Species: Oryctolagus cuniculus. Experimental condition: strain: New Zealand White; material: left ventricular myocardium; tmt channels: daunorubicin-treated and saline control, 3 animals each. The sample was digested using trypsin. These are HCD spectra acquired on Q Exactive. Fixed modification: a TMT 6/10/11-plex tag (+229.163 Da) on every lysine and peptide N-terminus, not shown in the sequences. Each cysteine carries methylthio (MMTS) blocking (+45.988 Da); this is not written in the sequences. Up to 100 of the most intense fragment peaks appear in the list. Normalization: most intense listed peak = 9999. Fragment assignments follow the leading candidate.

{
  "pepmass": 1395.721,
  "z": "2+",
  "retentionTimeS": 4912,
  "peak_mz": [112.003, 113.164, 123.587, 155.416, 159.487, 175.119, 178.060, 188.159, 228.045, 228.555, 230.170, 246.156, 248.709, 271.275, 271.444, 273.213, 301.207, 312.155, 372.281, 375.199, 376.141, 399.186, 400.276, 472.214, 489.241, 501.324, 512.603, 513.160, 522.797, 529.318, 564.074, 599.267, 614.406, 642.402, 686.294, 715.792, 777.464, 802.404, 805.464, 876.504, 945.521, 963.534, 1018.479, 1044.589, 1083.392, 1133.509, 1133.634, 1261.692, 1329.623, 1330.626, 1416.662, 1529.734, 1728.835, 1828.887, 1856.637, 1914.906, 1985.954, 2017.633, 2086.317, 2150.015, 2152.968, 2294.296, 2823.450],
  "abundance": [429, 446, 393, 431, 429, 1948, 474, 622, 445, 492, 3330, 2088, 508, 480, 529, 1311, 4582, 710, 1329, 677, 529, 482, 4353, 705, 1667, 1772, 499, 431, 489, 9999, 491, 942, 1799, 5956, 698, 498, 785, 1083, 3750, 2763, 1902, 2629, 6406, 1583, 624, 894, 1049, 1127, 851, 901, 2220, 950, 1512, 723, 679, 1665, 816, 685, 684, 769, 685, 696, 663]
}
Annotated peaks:
y1+: 175.119
cleaved tag: 230.170
y2+: 246.156
a1+: 273.213
b1+: 301.207
internal PVD: 312.155
a2+: 372.281
y3+: 375.199
internal SPVD: 399.186
b2+: 400.276
y4-NH3+: 472.214
y4+: 489.241
a3+: 501.324
b3+: 529.318
internal PVDSEA: 599.267
a4+: 614.406
b4+: 642.402
y7+: 802.404
b5+: 805.464
b6+: 876.504
b7-H2O+: 945.521
b7+: 963.534
y9+: 1018.479
b8-H2O+: 1044.589
y10+: 1133.509
b9+: 1133.634
b10+: 1261.692
y12+: 1329.623
y12+ isotope: 1330.626
y13+: 1416.662
y14+: 1529.734
y16+: 1728.835
Match: AVEIYASVAQLSPVDSEALENEAR
Match probability: 99%
Elemental formula: C118[13C]4H197N30[15N]O43; Intensity explained: 80%; Bonds covered: 19 of 23; Protein match: Laminin subunit gamma-1 (LAMC1, G1T4M1); Neutral mass: 2789.427 Da; Order not fixed by the main ion series: P13-V14, S16-E17, A18-E20